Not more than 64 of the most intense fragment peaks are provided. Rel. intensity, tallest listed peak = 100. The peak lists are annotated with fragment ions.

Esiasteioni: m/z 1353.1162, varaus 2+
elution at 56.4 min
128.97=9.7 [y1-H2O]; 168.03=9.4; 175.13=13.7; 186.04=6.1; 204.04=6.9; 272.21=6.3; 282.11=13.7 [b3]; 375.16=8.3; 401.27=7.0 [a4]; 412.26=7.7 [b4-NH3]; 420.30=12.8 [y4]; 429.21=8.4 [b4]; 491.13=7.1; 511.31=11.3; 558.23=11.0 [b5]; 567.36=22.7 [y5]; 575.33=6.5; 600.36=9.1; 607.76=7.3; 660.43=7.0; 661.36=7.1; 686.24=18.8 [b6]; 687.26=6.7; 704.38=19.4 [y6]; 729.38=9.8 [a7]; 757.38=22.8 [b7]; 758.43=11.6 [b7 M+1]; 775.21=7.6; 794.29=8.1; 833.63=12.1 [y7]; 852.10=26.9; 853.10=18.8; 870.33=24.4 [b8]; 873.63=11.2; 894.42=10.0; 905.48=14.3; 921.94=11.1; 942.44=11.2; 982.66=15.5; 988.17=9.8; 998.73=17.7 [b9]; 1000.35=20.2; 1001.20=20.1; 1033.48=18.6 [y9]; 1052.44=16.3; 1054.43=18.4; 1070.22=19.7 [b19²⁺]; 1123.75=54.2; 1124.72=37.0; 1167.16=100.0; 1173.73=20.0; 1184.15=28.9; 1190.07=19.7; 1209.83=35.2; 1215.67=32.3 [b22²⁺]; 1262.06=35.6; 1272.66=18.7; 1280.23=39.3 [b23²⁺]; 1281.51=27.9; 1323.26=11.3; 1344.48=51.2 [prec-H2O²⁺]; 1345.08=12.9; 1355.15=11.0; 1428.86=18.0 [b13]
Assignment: SGHFEQAIKEGEDMIAEEHFGSEK
Confidence: secure
Calculated mass: 2704.2075 Da | Error: +3.8 ppm | Explained intensity: 35% | Backbone bonds with an ion: 15 of 23 | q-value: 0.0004 | Protein match: Spectrin beta chain, non-erythrocytic 1 (Sptbn1, Q62261) | Observed mass: 2704.218 Da | Order taken from the database: S1-H3, E10-D13, M14-I15, A16-E17, G21-S22

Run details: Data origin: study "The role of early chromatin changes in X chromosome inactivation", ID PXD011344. Source organism: Mus musculus. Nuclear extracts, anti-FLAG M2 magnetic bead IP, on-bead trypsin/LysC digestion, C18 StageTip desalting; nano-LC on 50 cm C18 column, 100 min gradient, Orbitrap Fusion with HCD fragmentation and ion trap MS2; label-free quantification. Sample details: strain: TX1072 female embryonic stem cell line or derived clone; material: embryonic stem cell nuclear extract; extract: anti-FLAG immunoprecipitation, on-bead digest. The proteins underwent trypsin digestion. The instrument was Orbitrap Fusion, and the fragmentation method was HCD. Low-resolution MS/MS; allow 0.5 m/z on fragment masses.